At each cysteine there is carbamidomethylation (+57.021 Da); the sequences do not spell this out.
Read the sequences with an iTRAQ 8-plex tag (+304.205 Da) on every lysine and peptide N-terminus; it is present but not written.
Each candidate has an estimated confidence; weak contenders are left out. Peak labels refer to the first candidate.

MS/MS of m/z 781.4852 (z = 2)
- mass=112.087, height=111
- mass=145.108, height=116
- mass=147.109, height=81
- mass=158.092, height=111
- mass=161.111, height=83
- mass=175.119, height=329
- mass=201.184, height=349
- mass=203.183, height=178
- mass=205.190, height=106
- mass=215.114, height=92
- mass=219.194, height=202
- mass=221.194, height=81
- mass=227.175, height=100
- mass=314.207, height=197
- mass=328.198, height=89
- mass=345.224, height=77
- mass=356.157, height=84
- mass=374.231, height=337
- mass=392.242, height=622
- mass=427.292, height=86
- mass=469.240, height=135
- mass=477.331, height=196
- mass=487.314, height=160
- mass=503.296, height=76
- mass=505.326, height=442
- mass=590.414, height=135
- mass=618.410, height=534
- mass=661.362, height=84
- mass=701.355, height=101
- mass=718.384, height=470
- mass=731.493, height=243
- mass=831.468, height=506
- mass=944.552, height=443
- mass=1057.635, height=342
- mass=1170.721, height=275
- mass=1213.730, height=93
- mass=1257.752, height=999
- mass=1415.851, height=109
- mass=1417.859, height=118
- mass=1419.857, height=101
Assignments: 175.119 y(1), 345.224 y(3), 503.296 y(5), 661.362 y(7), 718.384 y(8), 831.468 y(9), 944.552 y(10), 1057.635 y(11), 1170.721 y(12), 392.242 b(1), 505.326 b(2), 618.410 b(3), 731.493 b(4), 158.092 y(1)-NH3, 215.114 y(2)-NH3, 328.198 y(3)-NH3, 701.355 y(8)-NH3, 487.314 b(2)-H2O, 477.331 a(2), 590.414 a(3), 227.175 LL internal, 112.087 imm(R-NH3)
Candidate: SLLIIGGTGTLGR
Confidence: 0.99
Modified residues: only the fixed ones; Calculated monoisotopic mass: 1560.9506 Da; Share of listed intensity explained: 62%; Cleavages seen: 9 of 12; Measured neutral mass: 1560.956 Da; Order not fixed by the main ion series: G7-T8, G9-T10, L11-G12

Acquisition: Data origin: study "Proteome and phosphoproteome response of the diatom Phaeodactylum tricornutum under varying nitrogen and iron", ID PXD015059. Organism: Phaeodactylum tricornutum. Experimental condition: material: cells. The digestion used trypsin. Acquired on LTQ Orbitrap Velos.